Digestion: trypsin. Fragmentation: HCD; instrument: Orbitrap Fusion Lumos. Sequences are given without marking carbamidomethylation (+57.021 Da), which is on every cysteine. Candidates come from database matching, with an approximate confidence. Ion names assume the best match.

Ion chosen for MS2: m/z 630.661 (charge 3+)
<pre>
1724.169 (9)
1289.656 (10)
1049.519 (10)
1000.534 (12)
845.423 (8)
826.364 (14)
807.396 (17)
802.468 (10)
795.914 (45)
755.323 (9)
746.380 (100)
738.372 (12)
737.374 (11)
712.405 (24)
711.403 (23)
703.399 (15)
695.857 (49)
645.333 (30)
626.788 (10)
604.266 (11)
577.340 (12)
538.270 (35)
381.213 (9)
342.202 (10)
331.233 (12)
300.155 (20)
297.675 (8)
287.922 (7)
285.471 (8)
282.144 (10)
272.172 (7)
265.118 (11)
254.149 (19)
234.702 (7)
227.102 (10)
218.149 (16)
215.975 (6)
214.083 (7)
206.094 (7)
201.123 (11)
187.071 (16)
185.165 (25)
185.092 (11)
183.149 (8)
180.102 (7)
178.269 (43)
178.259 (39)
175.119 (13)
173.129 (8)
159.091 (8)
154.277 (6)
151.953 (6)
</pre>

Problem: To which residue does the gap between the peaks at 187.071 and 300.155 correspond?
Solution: The step is 113.084; leucine or isoleucine (L/I) has residue mass 113.084 and matches it.

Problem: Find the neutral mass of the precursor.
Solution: 1888.961 Da, where the mass equals 3 times (m/z − 1.00728).

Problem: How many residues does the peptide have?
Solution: Its length is 17 residues.

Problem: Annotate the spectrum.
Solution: y2 +AK = 218.149, y3 +I = 331.233, y6 +KED = 703.399, y7 +V = 802.468, y11 = 1289.656, y11(2+) = 645.333, y12(2+) +T = 695.857, y13(2+) +T = 746.380, y14(2+) +V = 795.914, b2 +EG = 187.071, b3 +I = 300.155, y2-NH3 = 201.123, y13-H2O(2+) = 737.374, b3-H2O = 282.144, b4-H2O = 381.213

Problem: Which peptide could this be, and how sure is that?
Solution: EGIVTTTEQEVKEDIAK
Estimated confidence: 0.99
Could also be: n/a